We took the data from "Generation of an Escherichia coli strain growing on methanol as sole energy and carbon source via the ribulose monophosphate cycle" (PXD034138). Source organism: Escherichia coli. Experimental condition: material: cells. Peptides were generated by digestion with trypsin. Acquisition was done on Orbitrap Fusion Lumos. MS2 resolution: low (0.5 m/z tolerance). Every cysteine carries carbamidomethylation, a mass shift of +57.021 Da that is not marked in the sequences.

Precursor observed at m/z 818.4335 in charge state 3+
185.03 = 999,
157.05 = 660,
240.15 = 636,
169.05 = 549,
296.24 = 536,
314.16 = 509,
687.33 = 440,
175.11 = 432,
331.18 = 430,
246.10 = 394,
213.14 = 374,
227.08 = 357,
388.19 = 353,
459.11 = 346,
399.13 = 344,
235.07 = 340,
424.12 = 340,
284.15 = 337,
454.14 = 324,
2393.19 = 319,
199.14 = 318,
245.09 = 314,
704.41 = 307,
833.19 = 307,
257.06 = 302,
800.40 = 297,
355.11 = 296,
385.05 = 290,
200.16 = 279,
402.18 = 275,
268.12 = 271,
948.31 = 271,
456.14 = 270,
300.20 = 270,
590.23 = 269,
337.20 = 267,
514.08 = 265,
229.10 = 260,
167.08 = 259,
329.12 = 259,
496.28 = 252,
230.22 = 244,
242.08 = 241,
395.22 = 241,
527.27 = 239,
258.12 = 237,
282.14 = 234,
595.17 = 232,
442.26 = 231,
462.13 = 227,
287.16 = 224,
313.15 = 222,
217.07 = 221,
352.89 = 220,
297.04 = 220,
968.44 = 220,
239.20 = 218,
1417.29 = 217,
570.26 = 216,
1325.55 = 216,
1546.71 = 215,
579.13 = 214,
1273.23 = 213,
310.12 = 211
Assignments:
- b2, 185.03
- a2, 157.05
- b3, 314.16
- y2, 246.10
- b7++, 399.13
- b4-H2O, 424.12
- b15++, 833.19
- b17++, 948.31
- y14-H2O+++, 514.08
- y2-NH3, 229.10
- b2-H2O, 167.08
- y7++, 395.22
- b4, 442.26
- b5, 570.26
Ranking:
1) SPEQQKVVDRLTPDADDTVLVK - 0.90
Mods: none
Molecular formula: C105H177N29O38
Calculated monoisotopic mass: 2452.2809 Da
Backbone bonds with an ion: 8 of 21
Protein: Enterobactin synthase component B (entB, P0ADI5)
Protein positions: 102-123
Taxon: Escherichia coli
Measured neutral mass: 2452.279 Da
Order not shown by the fragments: S1-P2, K6-V7, V8-A15, T18-L20, V21-K22